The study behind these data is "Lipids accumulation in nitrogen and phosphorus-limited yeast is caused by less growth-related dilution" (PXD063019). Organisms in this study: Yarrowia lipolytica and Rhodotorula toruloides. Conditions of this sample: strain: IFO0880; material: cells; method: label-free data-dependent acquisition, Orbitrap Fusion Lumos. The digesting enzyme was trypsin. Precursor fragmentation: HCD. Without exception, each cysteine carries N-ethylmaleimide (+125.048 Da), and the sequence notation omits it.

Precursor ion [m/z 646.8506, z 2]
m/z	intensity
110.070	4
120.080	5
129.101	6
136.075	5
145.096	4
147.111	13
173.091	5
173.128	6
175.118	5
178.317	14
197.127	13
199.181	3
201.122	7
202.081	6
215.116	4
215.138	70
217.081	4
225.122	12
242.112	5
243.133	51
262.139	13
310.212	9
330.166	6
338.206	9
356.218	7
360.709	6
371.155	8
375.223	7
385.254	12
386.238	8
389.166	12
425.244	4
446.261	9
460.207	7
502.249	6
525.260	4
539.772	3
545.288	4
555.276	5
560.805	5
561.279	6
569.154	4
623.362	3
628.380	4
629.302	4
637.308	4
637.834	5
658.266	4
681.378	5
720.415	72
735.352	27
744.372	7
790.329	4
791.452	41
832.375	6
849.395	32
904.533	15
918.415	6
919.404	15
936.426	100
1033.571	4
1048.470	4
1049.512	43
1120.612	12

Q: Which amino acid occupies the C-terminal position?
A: R (arginine).

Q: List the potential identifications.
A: {"ATSELAPTHPIR": 0.99}

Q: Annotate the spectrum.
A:
| m/z | ion |
|---|---|
| 720.415 | y6 |
| 791.452 | y7 |
| 904.533 | y8 |
| 1120.612 | y10 |
| 385.254 | y3 |
| 389.166 | b4 |
| 371.155 | b4-H2O |
| 360.709 | y6²⁺ |
| 502.249 | b5 |
| 330.166 | int. SEL |
| 242.112 | b3-H2O |
| 173.091 | b2 |
| 560.805 | y10²⁺ |
| 555.276 | b6-H2O |
| 175.118 | y1 |
| 1033.571 | y9 |
| 145.096 | a2 |
| 110.070 | imm(H) |
| 623.362 | y5 |